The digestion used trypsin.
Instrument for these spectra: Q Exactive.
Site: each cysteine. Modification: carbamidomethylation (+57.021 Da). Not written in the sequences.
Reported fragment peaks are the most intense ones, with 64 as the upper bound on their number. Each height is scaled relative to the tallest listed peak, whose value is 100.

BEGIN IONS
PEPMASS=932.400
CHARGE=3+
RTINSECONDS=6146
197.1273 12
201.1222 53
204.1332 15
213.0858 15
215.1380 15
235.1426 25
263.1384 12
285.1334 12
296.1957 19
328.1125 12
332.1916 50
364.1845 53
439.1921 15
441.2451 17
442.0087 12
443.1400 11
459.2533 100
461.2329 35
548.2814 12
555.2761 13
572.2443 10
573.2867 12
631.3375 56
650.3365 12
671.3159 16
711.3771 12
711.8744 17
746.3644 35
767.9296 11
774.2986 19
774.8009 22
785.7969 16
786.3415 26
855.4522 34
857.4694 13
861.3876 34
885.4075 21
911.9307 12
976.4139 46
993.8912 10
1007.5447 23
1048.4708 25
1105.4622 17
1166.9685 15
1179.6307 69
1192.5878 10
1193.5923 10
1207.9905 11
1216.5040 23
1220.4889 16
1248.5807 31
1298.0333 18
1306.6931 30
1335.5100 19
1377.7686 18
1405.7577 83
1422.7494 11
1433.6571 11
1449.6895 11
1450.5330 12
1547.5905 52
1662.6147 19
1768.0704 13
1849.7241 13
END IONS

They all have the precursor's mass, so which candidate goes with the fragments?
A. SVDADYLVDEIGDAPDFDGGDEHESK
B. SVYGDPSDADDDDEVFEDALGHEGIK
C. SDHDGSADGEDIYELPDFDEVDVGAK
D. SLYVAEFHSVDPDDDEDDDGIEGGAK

SLYVAEFHSVDPDDDEDDDGIEGGAK, listed as D. How many b and y ions match? 0 for A, 0 for B, 1 for C and 19 for D.

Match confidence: almost certain, 99%
Matched peaks:
332.1916	y4
461.2329	y5
631.3375	y7
746.3644	y8
861.3876	y9
976.4139	y10
1105.4622	y11
1220.4889	y12
1335.5100	y13
1450.5330	y14
1547.5905	y15
774.2986	y15++
1662.6147	y16
1166.9685	y22++
1216.5040	y23++
1298.0333	y24++
201.1222	b2
364.1845	b3
1248.5807	b11
1207.9905	y23-NH3++
213.0858	internal-DP
235.1426	internal-YV-CO
263.1384	internal-YV
285.1334	internal-FH
328.1125	internal-DPD
439.1921	internal-HSVD
443.1400	internal-DPDD
774.8009	y15++ iso1